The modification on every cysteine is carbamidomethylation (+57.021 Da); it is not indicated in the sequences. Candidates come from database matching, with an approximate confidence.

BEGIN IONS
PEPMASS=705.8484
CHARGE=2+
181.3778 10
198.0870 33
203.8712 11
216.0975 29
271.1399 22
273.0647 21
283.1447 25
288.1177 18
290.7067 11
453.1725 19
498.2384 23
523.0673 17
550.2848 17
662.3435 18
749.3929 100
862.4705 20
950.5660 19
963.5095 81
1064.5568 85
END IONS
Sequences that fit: {"ASGMTTLSAELSSR": 0.90}
Molecular formula: C56H99N17O23S
Theoretical neutral mass: 1409.6820 Da
Bonds covered: 5 of 13
Observed mass: 1409.682 Da
Marked peaks:
662.3435 y6
862.4705 y8
963.5095 y9
1064.5568 y10
216.0975 b3
198.0870 b3-H2O
288.1177 int SAE

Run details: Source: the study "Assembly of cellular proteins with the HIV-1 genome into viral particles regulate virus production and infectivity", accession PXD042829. Taxonomy: Homo sapiens. Experimental condition: strain: Jurkat Flp-In T-REx; material: GFP-trap immunoprecipitate from cell lysate. Proteolysis was carried out with trypsin. Instrument used: Q Exactive. Charge deconvolution was applied to those fragments whose charge was readable.